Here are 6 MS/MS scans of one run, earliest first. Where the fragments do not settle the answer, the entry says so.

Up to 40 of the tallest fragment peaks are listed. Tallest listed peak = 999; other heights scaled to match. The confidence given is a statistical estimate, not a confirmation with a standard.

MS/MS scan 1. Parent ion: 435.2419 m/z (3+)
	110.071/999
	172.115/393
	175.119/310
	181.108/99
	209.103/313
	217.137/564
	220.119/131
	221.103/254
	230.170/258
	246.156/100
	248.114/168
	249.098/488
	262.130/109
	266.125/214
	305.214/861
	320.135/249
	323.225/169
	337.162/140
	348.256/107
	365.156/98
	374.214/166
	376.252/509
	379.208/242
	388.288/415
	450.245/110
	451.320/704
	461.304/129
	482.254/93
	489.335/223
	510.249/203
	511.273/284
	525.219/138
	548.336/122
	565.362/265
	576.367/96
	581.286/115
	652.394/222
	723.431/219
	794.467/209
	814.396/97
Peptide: MLQHAASNK[TMTpro] (0.99)
Formula: C49[13C]7H95N15[15N]2O16S
Matched intensity: 48%
Cleavages seen: 5 of 8
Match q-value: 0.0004
Protein match: Ras GTPase-activating-like protein IQGAP1 (Iqgap1, Q9JKF1)
Residues: 1231-1239
Peak labels: 451.320 (y1) | 565.362 (y2) | 652.394 (y3) | 723.431 (y4) | 794.467 (y5) | 510.249 (b4) | 581.286 (b5) | 548.336 (y2-NH3) | 217.137 (a2) | 482.254 (a4) | 337.162 (internal-QHA) | 379.208 (internal-LQH) | 450.245 (internal-LQHA) | 110.071 (imm(H)) | 305.214 (cleaved tag)

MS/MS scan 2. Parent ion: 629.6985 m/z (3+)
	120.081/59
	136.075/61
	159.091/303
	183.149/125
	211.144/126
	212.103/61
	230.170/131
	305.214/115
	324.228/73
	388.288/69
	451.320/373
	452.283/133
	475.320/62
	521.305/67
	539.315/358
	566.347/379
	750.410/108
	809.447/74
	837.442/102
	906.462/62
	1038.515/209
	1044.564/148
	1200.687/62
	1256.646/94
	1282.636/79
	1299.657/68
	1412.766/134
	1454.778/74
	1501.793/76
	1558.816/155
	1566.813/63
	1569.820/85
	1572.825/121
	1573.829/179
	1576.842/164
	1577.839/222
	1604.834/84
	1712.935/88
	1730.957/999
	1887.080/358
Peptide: [TMTpro]-LIEARRM[Oxidation]MDK[TMTpro] (0.20) or [TMTpro]-GLPDNISSVLNK[TMTpro] with a sodium ion in place of a proton (+21.982 Da); the site is not settled (0.10) or other (0.70)
Peak labels, assuming the first: 451.320 (y1) | 566.347 (y2) | 1887.080 (precursor) | 305.214 (cleaved tag)

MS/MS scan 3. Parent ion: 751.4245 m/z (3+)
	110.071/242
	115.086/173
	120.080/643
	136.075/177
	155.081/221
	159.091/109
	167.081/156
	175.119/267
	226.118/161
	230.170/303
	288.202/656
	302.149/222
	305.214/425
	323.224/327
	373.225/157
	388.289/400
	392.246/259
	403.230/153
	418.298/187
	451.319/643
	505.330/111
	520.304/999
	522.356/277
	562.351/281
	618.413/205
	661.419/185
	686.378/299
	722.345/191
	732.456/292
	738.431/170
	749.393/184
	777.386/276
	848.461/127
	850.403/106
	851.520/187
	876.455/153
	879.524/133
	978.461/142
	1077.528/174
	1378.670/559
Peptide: K[TMTpro]EVAFFNNFLTDAK[TMTpro] (0.75) or [TMTpro]-KEVAFFNNFLTDAK[TMTpro] (0.20)
Protein match: Serrate RNA effector molecule homolog (Srrt, Q99MR6)
Residues: 744-757
Peak labels, assuming the first: 451.319 (y1) | 522.356 (y2) | 738.431 (y4) | 851.520 (y5) | 562.351 (b2) | 661.419 (b3) | 732.456 (b4) | 879.524 (b5) | 505.330 (y2-NH3) | 120.080 (imm(F)) | 305.214 (cleaved tag)

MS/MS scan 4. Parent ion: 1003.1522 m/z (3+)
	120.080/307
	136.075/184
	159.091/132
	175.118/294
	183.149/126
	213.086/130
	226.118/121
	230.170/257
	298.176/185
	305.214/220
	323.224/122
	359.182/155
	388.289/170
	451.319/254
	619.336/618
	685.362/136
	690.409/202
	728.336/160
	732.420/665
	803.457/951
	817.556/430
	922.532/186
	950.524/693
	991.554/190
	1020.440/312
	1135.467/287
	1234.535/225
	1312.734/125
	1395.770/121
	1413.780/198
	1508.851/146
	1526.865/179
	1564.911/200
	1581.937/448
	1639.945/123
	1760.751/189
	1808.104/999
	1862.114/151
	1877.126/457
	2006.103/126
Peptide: [TMTpro]-GQELAFPLSPDWQVDYESYTW[Oxidation]R (0.35) or other (0.65)
Peak labels: 175.118 (y1) | 728.336 (y5) | 1020.440 (y7) | 1135.467 (y8) | 1234.535 (y9) | 1760.751 (y13) | 619.336 (b3) | 732.420 (b4) | 803.457 (b5) | 950.524 (b6) | 359.182 (y2-H2O) | 922.532 (a6) | 213.086 (internal-PD) | 298.176 (internal-PLS) | 120.080 (imm(F)) | 136.075 (imm(Y)) | 159.091 (imm(W)) | 305.214 (cleaved tag)

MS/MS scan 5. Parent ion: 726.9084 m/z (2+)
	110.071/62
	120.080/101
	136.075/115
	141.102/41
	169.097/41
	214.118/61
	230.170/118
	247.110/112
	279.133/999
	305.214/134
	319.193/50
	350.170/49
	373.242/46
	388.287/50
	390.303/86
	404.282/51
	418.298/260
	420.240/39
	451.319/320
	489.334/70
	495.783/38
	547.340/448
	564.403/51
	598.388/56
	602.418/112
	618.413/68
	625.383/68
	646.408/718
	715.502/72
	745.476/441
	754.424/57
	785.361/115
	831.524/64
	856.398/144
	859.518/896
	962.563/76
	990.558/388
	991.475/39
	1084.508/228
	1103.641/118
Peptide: [TMTpro]-IEVVNMLAPY (0.99)
Formula: C61[13C]7H110N12[15N]2O18S
Matched intensity: 71%
Cleavages seen: 8 of 9
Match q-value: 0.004
Protein match: Erlin-1 (Erlin1, Q91X78)
Residues: 91-100
Termini: one end was not made by the enzyme
Peak labels: 279.133 (y2) | 350.170 (y3) | 418.298 (b1) | 547.340 (b2) | 646.408 (b3) | 745.476 (b4) | 859.518 (b5) | 990.558 (b6) | 1103.641 (b7) | 390.303 (a1) | 618.413 (a3) | 831.524 (a5) | 962.563 (a6) | 141.102 (internal-AP-CO) | 169.097 (internal-AP) | 214.118 (internal-VN) | 136.075 (imm(Y)) | 305.214 (cleaved tag)

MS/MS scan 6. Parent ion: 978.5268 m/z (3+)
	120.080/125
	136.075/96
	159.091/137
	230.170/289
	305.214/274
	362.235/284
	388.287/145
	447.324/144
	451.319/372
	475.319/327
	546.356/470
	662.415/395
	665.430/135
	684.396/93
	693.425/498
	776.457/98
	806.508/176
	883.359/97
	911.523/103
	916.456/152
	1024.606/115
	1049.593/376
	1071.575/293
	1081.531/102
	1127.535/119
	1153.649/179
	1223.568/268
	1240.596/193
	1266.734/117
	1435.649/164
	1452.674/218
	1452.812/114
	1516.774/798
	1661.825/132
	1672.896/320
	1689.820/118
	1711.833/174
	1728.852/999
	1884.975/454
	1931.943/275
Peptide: unidentified

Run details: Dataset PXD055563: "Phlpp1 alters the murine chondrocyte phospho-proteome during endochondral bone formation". The sample was taken from Mus musculus. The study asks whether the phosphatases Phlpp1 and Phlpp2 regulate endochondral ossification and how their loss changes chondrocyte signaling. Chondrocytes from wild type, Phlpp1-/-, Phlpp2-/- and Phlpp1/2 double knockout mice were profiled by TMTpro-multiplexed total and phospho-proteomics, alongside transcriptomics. Conditions of this sample: material: chondrocytes; extract: total protein (unenriched); fraction: 01. Proteins were subjected to digestion with trypsin. What were the spectra measured on? Orbitrap Fusion Lumos.